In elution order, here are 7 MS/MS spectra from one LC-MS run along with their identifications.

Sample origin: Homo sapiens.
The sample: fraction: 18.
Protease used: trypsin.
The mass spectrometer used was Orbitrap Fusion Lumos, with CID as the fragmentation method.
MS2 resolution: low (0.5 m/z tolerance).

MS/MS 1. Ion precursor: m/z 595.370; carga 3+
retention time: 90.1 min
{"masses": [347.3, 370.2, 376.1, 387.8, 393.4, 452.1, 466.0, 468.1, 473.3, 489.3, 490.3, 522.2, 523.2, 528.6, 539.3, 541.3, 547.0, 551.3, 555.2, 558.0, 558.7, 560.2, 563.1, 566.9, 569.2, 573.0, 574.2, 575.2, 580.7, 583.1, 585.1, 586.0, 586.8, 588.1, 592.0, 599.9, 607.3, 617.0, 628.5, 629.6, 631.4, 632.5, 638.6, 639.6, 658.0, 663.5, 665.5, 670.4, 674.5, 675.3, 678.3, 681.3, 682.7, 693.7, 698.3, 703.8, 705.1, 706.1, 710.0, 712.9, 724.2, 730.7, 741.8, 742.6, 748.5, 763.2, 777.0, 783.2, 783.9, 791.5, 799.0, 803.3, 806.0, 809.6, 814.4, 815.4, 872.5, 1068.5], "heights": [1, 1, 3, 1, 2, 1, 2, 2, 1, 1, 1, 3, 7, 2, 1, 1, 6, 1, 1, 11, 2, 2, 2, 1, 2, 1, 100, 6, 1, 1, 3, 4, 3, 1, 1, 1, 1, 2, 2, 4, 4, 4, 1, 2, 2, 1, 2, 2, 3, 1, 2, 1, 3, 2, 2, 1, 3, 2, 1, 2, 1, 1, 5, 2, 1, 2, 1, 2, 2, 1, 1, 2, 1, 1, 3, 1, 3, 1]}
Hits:
1) (+229.16)-K(+229.16)ETLLAM(+15.99)FK(+229.16) 90%
Share of listed intensity explained: 12%
Interpreted peaks:
ion	m/z
y1+	376.1
y2+	523.2
b4++	466.0
b5++	522.2
b6++	558.0
b7++	631.4
b8++	705.1

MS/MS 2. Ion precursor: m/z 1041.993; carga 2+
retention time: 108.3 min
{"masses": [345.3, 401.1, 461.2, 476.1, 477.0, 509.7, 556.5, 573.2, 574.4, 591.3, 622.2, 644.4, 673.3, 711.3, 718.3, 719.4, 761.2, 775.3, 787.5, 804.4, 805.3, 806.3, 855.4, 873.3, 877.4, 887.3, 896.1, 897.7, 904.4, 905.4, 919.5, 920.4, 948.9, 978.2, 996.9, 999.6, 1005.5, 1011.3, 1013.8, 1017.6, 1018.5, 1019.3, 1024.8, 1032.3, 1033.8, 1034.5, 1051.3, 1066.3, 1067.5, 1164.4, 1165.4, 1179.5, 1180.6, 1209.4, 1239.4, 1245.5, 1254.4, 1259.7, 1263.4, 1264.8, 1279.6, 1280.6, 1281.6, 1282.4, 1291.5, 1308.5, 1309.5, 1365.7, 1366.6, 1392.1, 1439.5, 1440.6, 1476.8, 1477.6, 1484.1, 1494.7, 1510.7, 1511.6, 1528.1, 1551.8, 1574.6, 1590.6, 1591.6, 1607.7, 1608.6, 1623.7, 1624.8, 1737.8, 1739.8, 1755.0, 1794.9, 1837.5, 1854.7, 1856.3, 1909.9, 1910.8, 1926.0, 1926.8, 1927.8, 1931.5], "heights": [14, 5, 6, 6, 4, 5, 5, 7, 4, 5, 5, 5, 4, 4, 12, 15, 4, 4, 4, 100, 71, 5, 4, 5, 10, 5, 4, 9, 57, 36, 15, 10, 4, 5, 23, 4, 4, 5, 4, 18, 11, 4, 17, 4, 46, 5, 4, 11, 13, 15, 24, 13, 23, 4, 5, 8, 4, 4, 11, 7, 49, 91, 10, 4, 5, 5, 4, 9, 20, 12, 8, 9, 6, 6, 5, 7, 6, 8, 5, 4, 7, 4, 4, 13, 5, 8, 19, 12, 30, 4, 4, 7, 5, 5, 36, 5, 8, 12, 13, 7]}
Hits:
1) (+229.16)-DMNQGELFDC(+57.02)ALLGDR 99%
Share of listed intensity explained: 34%
Interpreted peaks:
ion	m/z
y6+	644.4
y7+	804.4
y8+	919.5
y10+	1179.5
y12+	1365.7
y14+	1607.7
b1+	345.3
b2+	476.1
b4+	718.3
b5+	775.3
b6+	904.4
b7+	1017.6
b8+	1164.4
b9+	1279.6
b10+	1439.5
b11+	1510.7
b12+	1623.7
b3-NH3+	573.2
b7-H2O+	999.6
b6+ isotope	905.4
y8+ isotope	920.4
b7+ isotope	1018.5
y14+ isotope	1608.6

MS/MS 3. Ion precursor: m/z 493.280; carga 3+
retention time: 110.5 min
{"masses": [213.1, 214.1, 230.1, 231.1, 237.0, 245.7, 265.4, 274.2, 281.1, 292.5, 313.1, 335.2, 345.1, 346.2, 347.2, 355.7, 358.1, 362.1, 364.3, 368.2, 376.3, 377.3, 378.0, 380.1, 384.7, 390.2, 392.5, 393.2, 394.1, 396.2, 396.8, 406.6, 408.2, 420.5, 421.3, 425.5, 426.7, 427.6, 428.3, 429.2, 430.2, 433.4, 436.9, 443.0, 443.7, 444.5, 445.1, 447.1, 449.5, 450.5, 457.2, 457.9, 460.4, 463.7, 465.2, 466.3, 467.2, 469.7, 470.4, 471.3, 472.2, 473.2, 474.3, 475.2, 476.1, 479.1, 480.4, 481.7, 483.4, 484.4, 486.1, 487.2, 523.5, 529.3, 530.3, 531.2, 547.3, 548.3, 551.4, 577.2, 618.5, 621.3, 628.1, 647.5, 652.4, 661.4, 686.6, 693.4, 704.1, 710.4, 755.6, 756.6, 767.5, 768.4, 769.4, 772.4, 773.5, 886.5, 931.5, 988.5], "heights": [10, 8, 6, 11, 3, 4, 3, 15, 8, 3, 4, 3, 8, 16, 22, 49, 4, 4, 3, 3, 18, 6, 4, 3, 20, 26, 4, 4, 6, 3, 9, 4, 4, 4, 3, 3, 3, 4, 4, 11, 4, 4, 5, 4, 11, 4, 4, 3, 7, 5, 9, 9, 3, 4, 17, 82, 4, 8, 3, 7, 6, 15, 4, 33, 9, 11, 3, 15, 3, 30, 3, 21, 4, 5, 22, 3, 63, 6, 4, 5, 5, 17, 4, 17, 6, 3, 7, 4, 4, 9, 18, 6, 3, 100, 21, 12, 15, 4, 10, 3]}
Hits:
1) (+229.16)-MFIFYGNK(+229.16) 99%
Share of listed intensity explained: 48%
Interpreted peaks:
ion	m/z
y1+	376.3
y3+	547.3
y3++	274.2
y4+	710.4
y4++	355.7
y5++	429.2
b3+	621.3
b4+	768.4
b4++	384.7
b5+	931.5
b5++	466.3
b6+	988.5
y2-NH3+	473.2
y3-NH3+	530.3
b5-H2O++	457.2
parent-H2O+++	487.2
y1+ isotope	377.3
y2-NH3+ isotope	474.3
y3-NH3+ isotope	531.2
y3+ isotope	548.3
b4+ isotope	769.4

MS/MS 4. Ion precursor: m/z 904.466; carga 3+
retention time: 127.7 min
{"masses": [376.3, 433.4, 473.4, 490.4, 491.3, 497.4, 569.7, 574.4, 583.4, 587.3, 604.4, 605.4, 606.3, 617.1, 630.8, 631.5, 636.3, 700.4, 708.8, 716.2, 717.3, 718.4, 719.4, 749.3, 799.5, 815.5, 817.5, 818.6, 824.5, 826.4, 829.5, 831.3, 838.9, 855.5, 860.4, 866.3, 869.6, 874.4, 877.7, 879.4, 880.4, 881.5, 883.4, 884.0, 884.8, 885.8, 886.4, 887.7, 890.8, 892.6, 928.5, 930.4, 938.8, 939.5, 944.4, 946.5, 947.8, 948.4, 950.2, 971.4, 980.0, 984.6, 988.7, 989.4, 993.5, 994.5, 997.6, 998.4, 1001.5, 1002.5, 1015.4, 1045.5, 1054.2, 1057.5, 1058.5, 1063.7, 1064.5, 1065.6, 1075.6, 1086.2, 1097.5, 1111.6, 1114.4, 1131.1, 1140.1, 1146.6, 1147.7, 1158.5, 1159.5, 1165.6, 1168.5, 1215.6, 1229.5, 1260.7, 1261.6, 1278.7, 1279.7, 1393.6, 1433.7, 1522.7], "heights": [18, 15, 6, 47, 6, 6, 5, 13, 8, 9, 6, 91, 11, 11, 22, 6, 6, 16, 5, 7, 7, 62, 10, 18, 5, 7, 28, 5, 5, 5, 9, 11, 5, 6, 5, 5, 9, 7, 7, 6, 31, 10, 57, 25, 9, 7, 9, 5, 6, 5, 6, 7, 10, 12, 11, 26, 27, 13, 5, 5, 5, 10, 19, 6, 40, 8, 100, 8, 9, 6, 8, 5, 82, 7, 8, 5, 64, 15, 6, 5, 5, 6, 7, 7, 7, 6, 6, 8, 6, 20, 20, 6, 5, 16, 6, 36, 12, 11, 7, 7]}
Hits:
1) (+229.16)-QDYLMLATLDENEEVIDGGK(+229.16) 99%
Share of listed intensity explained: 68%
Interpreted peaks:
ion	m/z
y1+	376.3
y2+	433.4
y3+	490.4
y4+	605.4
y5+	718.4
y6+	817.5
y7+	946.5
y8+	1075.6
y11+	1433.7
y11++	717.3
y13++	824.5
b3+	636.3
b4+	749.3
b5+	880.4
b6+	993.5
b7+	1064.5
b8+	1165.6
b9+	1278.7
b10+	1393.6
b11+	1522.7
b13++	883.4
b14++	948.4
b15++	997.6
b16++	1054.2
b18++	1140.1
y4-H2O+	587.3
y5-H2O+	700.4
y6-H2O+	799.5
b9-H2O+	1260.7
b15-H2O++	988.7
b18-H2O++	1131.1
b19++ or y19-H2O++	1168.5
y3+ isotope	491.3
y4+ isotope	606.3
y5+ isotope	719.4
y6+ isotope	818.6
b5+ isotope	881.5
b6+ isotope	994.5
b7+ isotope	1065.6
b9+ isotope	1279.7

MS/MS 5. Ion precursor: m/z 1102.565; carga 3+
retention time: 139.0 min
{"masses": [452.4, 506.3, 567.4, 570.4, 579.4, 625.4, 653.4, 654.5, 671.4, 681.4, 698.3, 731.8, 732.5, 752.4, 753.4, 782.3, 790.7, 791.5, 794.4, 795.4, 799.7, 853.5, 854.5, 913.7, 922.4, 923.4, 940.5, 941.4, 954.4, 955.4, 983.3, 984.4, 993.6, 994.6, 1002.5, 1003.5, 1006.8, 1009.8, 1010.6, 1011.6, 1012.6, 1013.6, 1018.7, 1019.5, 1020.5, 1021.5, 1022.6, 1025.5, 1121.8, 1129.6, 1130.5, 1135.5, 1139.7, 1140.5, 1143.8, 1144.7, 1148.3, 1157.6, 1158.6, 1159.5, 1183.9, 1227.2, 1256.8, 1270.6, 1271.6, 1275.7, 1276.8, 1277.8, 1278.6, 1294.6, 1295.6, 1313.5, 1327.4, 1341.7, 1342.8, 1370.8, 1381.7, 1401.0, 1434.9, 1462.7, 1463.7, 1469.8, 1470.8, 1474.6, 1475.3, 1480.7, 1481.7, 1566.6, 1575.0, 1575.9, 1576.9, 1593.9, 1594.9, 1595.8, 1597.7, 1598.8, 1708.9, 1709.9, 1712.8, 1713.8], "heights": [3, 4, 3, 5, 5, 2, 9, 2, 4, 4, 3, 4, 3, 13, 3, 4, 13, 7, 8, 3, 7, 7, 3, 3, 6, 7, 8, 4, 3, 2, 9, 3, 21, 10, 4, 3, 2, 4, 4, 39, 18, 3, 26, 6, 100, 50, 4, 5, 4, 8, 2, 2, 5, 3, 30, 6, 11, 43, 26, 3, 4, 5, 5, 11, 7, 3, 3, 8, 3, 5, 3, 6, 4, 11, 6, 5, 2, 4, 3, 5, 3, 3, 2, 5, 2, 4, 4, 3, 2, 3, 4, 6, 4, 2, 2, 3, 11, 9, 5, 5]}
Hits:
1) (+229.16)-EFFVTSAPWSVIDQQAIHPELNGATYR 99%
Share of listed intensity explained: 76%
Interpreted peaks:
ion	m/z
y5+	567.4
y6+	681.4
y7+	794.4
y8+	923.4
y9+	1020.5
y10+	1157.6
y11+	1270.6
y12+	1341.7
y13+	1469.8
y15+	1712.8
y20++	1148.3
y22++	1227.2
y23++	1277.8
b2+	506.3
b3+	653.4
b4+	752.4
b5+	853.5
b6+	940.5
b7+	1011.6
b9+	1294.6
b10+	1381.7
b12+	1593.9
b13+	1708.9
b16++	1018.7
b18++	1143.8
b20++	1256.8
y9-H2O+	1002.5
b6-H2O+	922.4
b7-H2O+	993.6
b11-H2O+	1462.7
a3+	625.4
y14-H2O++ or y14-NH3++	790.7
b15++ or y26+++	983.3
b3+ isotope	654.5
b4+ isotope	753.4
y7+ isotope	795.4
b5+ isotope	854.5
b6+ isotope	941.4
b7-H2O+ isotope	994.6
b7+ isotope	1012.6
y9+ isotope	1021.5
y10+ isotope	1158.6
y11+ isotope	1271.6
b9+ isotope	1295.6
y12+ isotope	1342.8
b11-H2O+ isotope	1463.7
y13+ isotope	1470.8
b12+ isotope	1594.9
b13+ isotope	1709.9
y15+ isotope	1713.8

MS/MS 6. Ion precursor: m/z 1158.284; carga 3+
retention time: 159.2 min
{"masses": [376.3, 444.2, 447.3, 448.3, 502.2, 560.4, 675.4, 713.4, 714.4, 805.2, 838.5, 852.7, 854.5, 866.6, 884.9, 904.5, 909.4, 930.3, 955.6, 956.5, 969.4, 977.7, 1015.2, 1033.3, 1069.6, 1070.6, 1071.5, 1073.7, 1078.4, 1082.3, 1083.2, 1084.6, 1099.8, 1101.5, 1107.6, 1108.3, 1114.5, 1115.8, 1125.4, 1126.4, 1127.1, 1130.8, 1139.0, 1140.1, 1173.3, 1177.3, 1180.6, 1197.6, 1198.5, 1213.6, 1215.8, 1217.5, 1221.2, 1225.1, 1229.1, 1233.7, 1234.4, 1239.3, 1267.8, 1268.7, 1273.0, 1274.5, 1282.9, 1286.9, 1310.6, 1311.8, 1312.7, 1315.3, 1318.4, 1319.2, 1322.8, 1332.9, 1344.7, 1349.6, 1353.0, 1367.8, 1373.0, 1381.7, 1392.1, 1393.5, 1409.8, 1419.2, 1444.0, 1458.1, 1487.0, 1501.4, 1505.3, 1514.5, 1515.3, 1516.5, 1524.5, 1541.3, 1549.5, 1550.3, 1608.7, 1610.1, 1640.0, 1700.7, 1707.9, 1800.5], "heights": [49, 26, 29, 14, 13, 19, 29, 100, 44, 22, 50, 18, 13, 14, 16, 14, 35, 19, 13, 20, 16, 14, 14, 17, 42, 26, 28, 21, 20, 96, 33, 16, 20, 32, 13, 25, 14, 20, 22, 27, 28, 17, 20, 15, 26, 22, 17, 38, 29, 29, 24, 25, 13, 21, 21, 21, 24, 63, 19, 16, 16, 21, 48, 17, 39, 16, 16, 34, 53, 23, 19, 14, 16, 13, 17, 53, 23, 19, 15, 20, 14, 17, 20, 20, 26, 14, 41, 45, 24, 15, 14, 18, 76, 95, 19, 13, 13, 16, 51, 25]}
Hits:
1) (+229.16)-TLPGDPGSPTDVQLVTQQVIQC(+57.02)AYDIAK(+229.16) 90%
Share of listed intensity explained: 36%
Interpreted peaks:
ion	m/z
y1+	376.3
y2+	447.3
y3+	560.4
y4+	675.4
y5+	838.5
y6+	909.4
y7+	1069.6
y8+	1197.6
y9+	1310.6
y10+	1409.8
b2+	444.2
b5+	713.4
b11+	1267.8
b15++	854.5
b16++	904.5
b19++	1082.3
b22++	1282.9
b23++	1318.4
b27++	1549.5
y8-NH3+	1180.6
b5+ isotope	714.4
y7+ isotope	1070.6
y8+ isotope	1198.5
b11+ isotope	1268.7
y9+ isotope	1311.8

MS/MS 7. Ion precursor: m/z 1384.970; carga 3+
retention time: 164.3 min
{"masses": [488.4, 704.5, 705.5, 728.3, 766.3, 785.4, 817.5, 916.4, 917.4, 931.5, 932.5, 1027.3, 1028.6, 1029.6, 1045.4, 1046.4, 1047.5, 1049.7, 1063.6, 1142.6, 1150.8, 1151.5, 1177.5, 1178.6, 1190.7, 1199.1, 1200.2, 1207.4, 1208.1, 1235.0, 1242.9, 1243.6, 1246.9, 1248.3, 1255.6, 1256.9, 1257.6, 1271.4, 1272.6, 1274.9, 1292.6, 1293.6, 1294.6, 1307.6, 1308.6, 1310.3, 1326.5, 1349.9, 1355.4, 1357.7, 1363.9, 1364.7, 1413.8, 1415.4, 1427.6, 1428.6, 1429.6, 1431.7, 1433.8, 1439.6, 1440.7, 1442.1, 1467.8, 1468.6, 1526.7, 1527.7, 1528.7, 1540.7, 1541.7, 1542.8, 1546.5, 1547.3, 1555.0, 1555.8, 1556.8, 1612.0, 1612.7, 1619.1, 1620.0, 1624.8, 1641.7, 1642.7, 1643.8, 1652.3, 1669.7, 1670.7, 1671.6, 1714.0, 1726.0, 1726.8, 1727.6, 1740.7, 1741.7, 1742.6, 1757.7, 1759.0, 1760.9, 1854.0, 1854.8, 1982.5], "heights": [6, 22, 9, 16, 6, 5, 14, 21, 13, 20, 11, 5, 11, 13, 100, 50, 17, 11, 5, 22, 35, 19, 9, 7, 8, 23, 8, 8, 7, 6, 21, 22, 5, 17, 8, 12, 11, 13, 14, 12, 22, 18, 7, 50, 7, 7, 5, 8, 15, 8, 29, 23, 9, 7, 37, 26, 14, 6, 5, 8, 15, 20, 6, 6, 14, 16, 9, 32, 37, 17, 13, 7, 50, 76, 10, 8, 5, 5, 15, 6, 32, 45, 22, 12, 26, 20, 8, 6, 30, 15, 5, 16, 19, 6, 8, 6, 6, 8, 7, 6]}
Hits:
1) (+229.16)-DNGPDGMEPEGVIESNWNEIVDSFDDMNLSESLLR 99%
Share of listed intensity explained: 53%
Interpreted peaks:
ion	m/z
y4+	488.4
y6+	704.5
y7+	817.5
y8+	931.5
y10+	1177.5
y11+	1292.6
y12+	1439.6
y13+	1526.7
y14+	1641.7
y15+	1740.7
y16+	1854.0
y20++	1199.1
y21++	1242.9
y23++	1363.9
y25++	1442.1
y27++	1555.0
b5+	728.3
b6+	785.4
b7+	916.4
b8+	1045.4
b10+	1271.4
b12+	1427.6
b13+	1540.7
b14+	1669.7
b19++	1150.8
b21++	1256.9
b23++	1357.7
b27++	1612.0
b26++ or y27-NH3++	1546.5
y6+ isotope	705.5
b7+ isotope	917.4
y8+ isotope	932.5
b8+ isotope	1046.4
y10+ isotope	1178.6
y11+ isotope	1293.6
b12+ isotope	1428.6
b13+ isotope	1541.7
b14+ isotope	1670.7
y15+ isotope	1741.7
y16+ isotope	1854.8